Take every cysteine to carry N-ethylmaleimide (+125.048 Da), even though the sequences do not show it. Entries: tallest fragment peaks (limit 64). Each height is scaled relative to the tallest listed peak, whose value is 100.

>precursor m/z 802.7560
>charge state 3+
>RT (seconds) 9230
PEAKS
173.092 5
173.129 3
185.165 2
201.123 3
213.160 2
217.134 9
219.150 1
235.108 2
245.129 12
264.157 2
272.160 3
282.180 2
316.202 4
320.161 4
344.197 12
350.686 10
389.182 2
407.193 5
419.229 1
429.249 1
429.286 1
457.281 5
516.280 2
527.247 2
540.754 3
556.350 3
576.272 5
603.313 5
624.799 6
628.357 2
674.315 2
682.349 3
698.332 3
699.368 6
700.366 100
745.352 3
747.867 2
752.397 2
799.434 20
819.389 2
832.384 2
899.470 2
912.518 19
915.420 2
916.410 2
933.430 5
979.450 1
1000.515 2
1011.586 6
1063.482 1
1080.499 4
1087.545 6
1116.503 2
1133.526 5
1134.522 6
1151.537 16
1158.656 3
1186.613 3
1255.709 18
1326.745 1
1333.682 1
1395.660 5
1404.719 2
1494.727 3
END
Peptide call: TAFSPDSLNFAPFVLVPSSFPR(+10.01) (confidence 0.99)
Modifications: a heavy SILAC label on R22
Formula: C108[13C]6H166N22[15N]4O31
Mass error: +6.9 ppm
Backbone bonds with an ion: 16 of 21
Precursor neutral mass: 2405.246 Da
Order not shown by the fragments: T1-A2, P5-L8, P21-R22
Explained peaks:
m/z 173.092: b2
m/z 173.129: internal SL-CO
m/z 185.165: internal VL-CO
m/z 201.123: internal SL
m/z 213.160: internal VL
m/z 217.134: internal PF-CO
m/z 235.108: internal FS
m/z 245.129: internal PF
m/z 282.180: y2
m/z 320.161: b3
m/z 344.197: internal PFV
m/z 350.686: y6^2
m/z 389.182: b4-H2O
m/z 407.193: b4
m/z 429.249: y3
m/z 457.281: internal PFVL
m/z 516.280: y4
m/z 527.247: internal PDSLN
m/z 556.350: internal PFVLV
m/z 603.313: y5
m/z 628.357: y11^2
m/z 674.315: internal PDSLNF
m/z 682.349: y6-H2O
m/z 700.366: y6
m/z 799.434: y7
m/z 819.389: b8
m/z 912.518: y8
m/z 915.420: b9-H2O
m/z 916.410: b9-NH3
m/z 933.430: b9
m/z 1011.586: y9
m/z 1063.482: b10-NH3
m/z 1080.499: b10
m/z 1133.526: b11-H2O
m/z 1134.522: b11-H2O M+1
m/z 1151.537: b11
m/z 1158.656: y10
m/z 1255.709: y11
m/z 1326.745: y12
m/z 1395.660: b13
m/z 1494.727: b14

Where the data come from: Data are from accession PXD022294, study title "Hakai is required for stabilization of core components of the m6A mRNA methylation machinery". The sample material stems from Drosophila melanogaster. Experimental condition: strain: S2R+; material: cells; silac mix: Hakai knockdown (heavy) vs lacZ control knockdown (light), forward. Protease used: trypsin. Instrument: Q Exactive Plus, HCD.